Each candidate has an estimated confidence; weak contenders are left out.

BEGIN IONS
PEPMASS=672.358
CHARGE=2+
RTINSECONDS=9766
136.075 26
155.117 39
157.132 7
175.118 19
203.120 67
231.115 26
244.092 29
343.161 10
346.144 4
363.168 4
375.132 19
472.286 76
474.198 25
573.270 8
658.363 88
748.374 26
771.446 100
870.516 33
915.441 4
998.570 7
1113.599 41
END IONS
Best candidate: VMDQVIWPTVR - 99%
Modified residues: none | Molecular formula: C61H98N16O16S | Backbone bonds with an ion: 7 of 10 | Organism: Pseudomonas putida
Explained peaks: 175.118 (y1) | 203.120 (a2) | 231.115 (b2) | 244.092 (int(DQ)) | 343.161 (int(DQV)) | 346.144 (b3) | 375.132 (int(MDQ)) | 472.286 (y4) | 474.198 (b4) | 573.270 (b5) | 658.363 (y5) | 771.446 (y6) | 870.516 (y7) | 998.570 (y8) | 1113.599 (y9)

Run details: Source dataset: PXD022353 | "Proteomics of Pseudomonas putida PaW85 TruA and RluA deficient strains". The sample is from Pseudomonas putida KT2440. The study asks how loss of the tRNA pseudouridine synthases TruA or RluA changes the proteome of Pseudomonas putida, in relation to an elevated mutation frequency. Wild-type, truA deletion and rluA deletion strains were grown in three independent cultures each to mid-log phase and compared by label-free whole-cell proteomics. The sample: strain: PaW85 (KT2440 isogenic); material: whole cells; genotype: rluA deletion; medium: M9 glucose + casamino acids; time: mid-log phase. The protease used was trypsin. Measured on LTQ Orbitrap XL.